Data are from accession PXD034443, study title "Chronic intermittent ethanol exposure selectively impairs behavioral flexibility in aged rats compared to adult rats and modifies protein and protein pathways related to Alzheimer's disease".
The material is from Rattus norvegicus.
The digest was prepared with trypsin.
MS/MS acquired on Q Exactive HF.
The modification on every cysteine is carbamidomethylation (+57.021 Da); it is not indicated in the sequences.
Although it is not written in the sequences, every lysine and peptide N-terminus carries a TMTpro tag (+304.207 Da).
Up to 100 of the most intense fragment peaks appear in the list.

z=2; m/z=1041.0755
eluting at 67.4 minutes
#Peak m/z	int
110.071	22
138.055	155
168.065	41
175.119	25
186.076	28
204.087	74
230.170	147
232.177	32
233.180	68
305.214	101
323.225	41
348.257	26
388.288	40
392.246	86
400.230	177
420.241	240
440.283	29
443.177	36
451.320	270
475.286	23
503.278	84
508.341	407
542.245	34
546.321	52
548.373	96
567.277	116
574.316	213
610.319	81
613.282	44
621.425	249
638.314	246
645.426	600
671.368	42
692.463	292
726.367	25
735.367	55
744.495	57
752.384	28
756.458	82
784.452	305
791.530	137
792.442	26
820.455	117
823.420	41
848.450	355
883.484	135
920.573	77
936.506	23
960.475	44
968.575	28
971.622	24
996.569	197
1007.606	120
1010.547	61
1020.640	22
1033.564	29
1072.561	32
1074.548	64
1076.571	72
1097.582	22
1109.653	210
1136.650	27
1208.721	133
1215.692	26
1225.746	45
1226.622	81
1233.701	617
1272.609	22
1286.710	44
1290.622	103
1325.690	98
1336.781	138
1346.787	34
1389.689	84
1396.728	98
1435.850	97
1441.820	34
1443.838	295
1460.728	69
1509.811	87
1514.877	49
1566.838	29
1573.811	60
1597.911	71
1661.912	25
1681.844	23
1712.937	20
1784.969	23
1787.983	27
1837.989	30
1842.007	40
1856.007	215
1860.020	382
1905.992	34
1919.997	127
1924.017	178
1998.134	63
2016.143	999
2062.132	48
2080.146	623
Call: DM[+15.9949]APLPESEVALGK - firm
PTMs: oxidation on M2; Theoretical neutral mass: 2080.1371 Da; Precursor mass error: -0.3 ppm; Intensity explained: 49%; Backbone bonds with an ion: 13 of 13; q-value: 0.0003; Protein's organism: Rattus norvegicus; Neutral mass: 2080.136 Da; Stretches of unproven order: none
Peak identities: 305.214 intact tag | 392.246 a1 | 420.241 b1 | 443.177 int. PESE | 451.320 y1 | 503.278 b2-CH4SO | 508.341 y2 | 542.245 int. PESEV | 567.277 b2 | 574.316 b3-CH4SO | 610.319 a3 | 613.282 int. PESEVA | 621.425 y3 | 638.314 b3 | 671.368 b4-CH4SO | 692.463 y4 | 735.367 b4 | 784.452 b5-CH4SO | 791.530 y5 | 820.455 a5 | 848.450 b5 | 920.573 y6 | 1007.606 y7 | 1010.547 b7-CH4SO | 1074.548 b7 | 1097.582 b8-CH4SO | 1136.650 y8 | 1215.692 y9-H2O | 1226.622 b9-CH4SO | 1233.701 y9 | 1272.609 b9-H2O | 1290.622 b9 | 1325.690 b10-CH4SO | 1346.787 y10 | 1389.689 b10 | 1396.728 b11-CH4SO | 1443.838 y11 | 1460.728 b11 | 1509.811 b12-CH4SO | 1514.877 y12 | 1566.838 b13-CH4SO | 1573.811 b12 | 1597.911 y13-CH4SO | 1661.912 y13
Likely also present: SSLAETLDSTGSLDPQR (2+, m/z 1041.04): 175.119 y1 | 400.230 y3 | 792.442 b5 | 960.475 y9 | 1681.844 b14